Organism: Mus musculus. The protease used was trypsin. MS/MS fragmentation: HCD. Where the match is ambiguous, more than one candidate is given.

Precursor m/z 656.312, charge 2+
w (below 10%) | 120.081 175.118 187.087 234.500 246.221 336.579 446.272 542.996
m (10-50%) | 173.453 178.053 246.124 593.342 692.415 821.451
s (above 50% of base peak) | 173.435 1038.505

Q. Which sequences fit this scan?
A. SWGC(+57.02)EVFGTLR
Assignment confidence: 99%
Lower-ranked matches: none close

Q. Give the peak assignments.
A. 175.118 -> y1+ | 446.272 -> y4+ | 593.342 -> y5+ | 692.415 -> y6+ | 821.451 -> y7+ | 1038.505 -> y9+ | 246.124 -> a2+ | 120.081 -> F immonium

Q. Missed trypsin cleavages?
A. Zero missed sites.